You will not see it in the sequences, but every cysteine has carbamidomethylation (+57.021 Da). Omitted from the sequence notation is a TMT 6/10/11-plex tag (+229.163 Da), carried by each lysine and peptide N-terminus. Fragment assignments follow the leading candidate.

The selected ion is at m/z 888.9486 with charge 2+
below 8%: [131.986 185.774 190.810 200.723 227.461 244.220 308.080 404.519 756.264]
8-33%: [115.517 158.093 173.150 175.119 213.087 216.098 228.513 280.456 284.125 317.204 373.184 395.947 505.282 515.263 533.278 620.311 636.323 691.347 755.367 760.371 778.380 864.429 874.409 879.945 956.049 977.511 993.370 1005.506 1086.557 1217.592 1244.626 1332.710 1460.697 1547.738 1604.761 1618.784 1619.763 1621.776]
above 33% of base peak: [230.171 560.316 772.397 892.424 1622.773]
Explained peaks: 175.119 [y_1 +R], 560.316 [y_5], 772.397 [y_7 +PD], 1086.557 [y_10 +SNI], 1244.626 [y_12 +SA], 1460.697 [y_14 +SE], 317.204 [b_1 +S], 533.278 [b_3 +SE], 620.311 [b_4 +S], 691.347 [b_5 +A], 778.380 [b_6 +S], 892.424 [b_7 +N], 1005.506 [b_8 +I], 1217.592 [b_10 +PD], 158.093 [y_1-NH3], 373.184 [y_3-NH3], 755.367 [y_7-NH3], 515.263 [b_3-H2O], 760.371 [b_6-H2O], 874.409 [b_7-H2O], 505.282 [a_3], 864.429 [a_7], 977.511 [a_8], 879.945 [precursor-H2O++], 213.087 [PD internal], 216.098 [NT internal], 284.125 [PDA internal], 230.171 [whole tag]
Suggested sequence: SSESASNIPDAVNTR
ID confidence: 0.99
Alternative assignments: none
Calculated mass: 1775.8853 Da; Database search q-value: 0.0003; Protein: Protein PXR1 (PXR1, P53335); Residues: 227-241; Measured neutral mass: 1775.883 Da

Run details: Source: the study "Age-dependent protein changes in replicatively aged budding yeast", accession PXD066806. The sample under study is from Saccharomyces cerevisiae. The study asks which nuclear proteins change in abundance in the earliest stages of replicative aging in budding yeast. Nuclei from young daughter cells (about 0-2 generations) and moderately aged mother cells (about 6-7 generations) from mini-chemostat aging devices were compared by TMT proteomics, with 5 biological replicates per group multiplexed together. Sample conditions: strain: BY4743 (diploid); material: isolated nuclei. enzyme=trypsin. For these measurements the instrument was Q Exactive.